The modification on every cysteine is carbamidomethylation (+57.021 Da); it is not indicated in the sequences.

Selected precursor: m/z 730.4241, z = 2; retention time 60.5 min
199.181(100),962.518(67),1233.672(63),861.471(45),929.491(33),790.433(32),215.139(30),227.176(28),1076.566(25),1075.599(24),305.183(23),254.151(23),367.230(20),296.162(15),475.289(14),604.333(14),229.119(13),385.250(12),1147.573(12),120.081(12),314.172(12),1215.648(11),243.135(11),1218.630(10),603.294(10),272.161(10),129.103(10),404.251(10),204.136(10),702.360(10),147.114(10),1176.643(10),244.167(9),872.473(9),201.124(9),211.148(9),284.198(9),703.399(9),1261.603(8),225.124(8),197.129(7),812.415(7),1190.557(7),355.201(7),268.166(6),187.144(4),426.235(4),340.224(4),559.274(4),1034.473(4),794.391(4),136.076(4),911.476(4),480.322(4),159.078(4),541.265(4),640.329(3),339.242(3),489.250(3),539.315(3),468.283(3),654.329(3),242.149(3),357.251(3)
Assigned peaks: 147.114 (y1 +K), 204.136 (y2 +G), 305.183 (y3 +T), 404.251 (y4 +V), 475.289 (y5 +A), 604.333 (y6 +E), 703.399 (y7 +V), 790.433 (y8 +S), 861.471 (y9 +A), 962.518 (y10 +T), 1075.599 (y11 +L), 1176.643 (y12 +T), 1233.672 (y13 +G), 227.176 (b2 +LI), 284.198 (b3 +G), 385.250 (b4 +T), 129.103 (y1-H2O), 480.322 (b5-H2O), 199.181 (a2), 357.251 (a4), 159.078 (int GT), 187.144 (int TL-CO), 197.129 (int TL-H2O), 201.124 (int VT), 215.139 (int TL), 229.119 (int VE), 254.151 (int IGT-H2O), 272.161 (int IGT)
ID: LIGTLTASVEAVTGK
Match confidence: near certain, 99%
Formula: C64H114N16O22 | Mass error: +2.9 ppm | Intensity explained: 66% | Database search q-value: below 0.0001 | Source protein: Succinyl-diaminopimelate desuccinylase (dapE, Q576T3) | Residues: 321-335 | Taxon: Brucella abortus
Likely co-fragmented peptide: EIAAFGGLVNNMPK/2 at m/z 730.89, with 243.135 (b2), 244.167 (y2), 314.172 (b3), 489.250 (y4), 603.294 (y5), 702.360 (y6), 872.473 (y8), 929.491 (y9), 1076.566 (y10), 1218.630 (y12)

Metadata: Source organism: Brucella abortus. Conditions of this sample: strain: 104-M; material: cells. Proteins were subjected to digestion with trypsin. The spectra were recorded on Q Exactive.